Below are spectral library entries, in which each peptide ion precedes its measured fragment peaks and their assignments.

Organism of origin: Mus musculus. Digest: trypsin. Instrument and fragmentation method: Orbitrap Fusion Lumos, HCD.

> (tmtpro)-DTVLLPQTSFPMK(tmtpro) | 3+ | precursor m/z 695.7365
110.071 4
113.071 4
115.087 5
120.081 69 imm. F
159.092 17
178.262 12
198.124 5 int(PQ-CO)
201.106 4
201.124 5 int(TV)
207.113 6
226.119 31 int(PQ)
230.170 20
305.215 15 intact tag
309.156 13 int(PQT-H2O)
320.124 7
327.167 14 int(PQT)
340.210 17 y3++
352.163 5
367.225 4
378.177 15
388.288 7
396.189 8
404.283 5
420.242 8 b1
440.284 6
451.320 44 y1
453.326 15
459.739 4
460.239 8
466.266 5
468.278 31
521.289 10 b2
522.357 4
523.361 9
524.363 14
543.258 4
582.362 18 y2
592.364 7 a3
615.347 11
616.350 11
618.416 6
620.358 39 b3
660.390 5
677.417 9
678.403 19
679.414 93 y3
705.449 5 a4
730.374 22
731.377 25
732.445 5
733.443 84 b4
779.463 10
799.396 14
800.399 16
817.407 14
818.409 24
818.533 7 a5
826.482 12 y4
845.529 4
846.527 100 b5
913.514 5 y5
1014.565 5 y6
1137.526 12
1138.531 25
Confidence: confident, 99%

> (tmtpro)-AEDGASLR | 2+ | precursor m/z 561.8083
107.498 2
107.608 2
112.087 2 imm. R-NH3
156.113 2
158.093 7 y1-NH3
173.129 4 int(SL-CO)
175.119 35 y1
178.256 2
178.266 2
201.123 3 int(SL)
216.098 2 int(GAS)
230.171 9
232.177 2
271.177 7 y2-NH3
288.203 4 y2
305.215 3 intact tag
310.665 2
339.175 2
348.256 3 a1
358.209 5 y3-NH3
375.235 2 y3
376.252 8 b1
409.205 2
451.320 4
485.283 3 y5-H2O
486.268 3 y5-NH3
503.294 100 y5
505.295 6 b2
548.374 8
552.802 5 precursor-H2O++
575.348 5
601.296 2 y6-NH3
618.321 14 y6
620.322 24 b3
677.344 11 b4
720.386 4 a5
747.363 6 y7
748.381 14 b5
807.420 3 a6
817.403 11 b6-H2O
835.414 20 b6
875.422 3
890.436 2
891.438 3
893.445 9
920.503 2
930.485 3 b7-H2O
932.457 2
944.456 4
945.450 9
947.457 6
948.473 5
950.468 20
962.474 54
962.574 3
964.483 36
965.590 4
966.489 25
967.493 73
968.490 85
991.471 4
992.474 5
995.488 3
996.488 6
Confidence: confident, 99%

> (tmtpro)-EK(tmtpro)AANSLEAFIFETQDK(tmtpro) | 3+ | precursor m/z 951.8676
104.107 37
110.071 5
120.081 10 imm. F
178.254 7
178.264 26
230.170 18
233.165 4 int(FI-CO)
248.194 3
261.160 3 int(FI)
277.118 5 int(FE)
305.214 11 intact tag
323.225 3
388.287 10
433.783 3 b2++
434.257 7 b1
450.318 4
451.320 43 y1
469.302 5 b3++
533.248 6
561.844 10 b5++
564.405 4
566.345 18 y2
591.359 4
596.351 5 b6-H2O++
605.357 24 b6++
647.903 8
652.892 6 b7-H2O++
661.900 21 b7++
677.379 4 y3-NH3
679.432 4
694.405 10 y3
706.367 10
712.424 7
725.922 8
726.422 85 b8++
747.941 7
752.936 3 b9-H2O++
761.442 11
761.940 100 b9++
794.459 3
795.454 26 y4
819.454 7
821.478 19
834.973 4
835.476 30 b10++
866.565 3 b2
884.443 4
892.020 9 b11++
906.482 5 y5-H2O
908.500 4
924.495 11 y5
937.594 3 b3
1071.566 29 y6
1184.649 10 y7
1295.711 4
1331.716 4 y8
1338.748 4
1348.722 7
1365.747 4
1366.749 7
1402.749 3 y9
1451.844 4 b8
1512.813 3
1929.918 3
Confidence: confident, 99%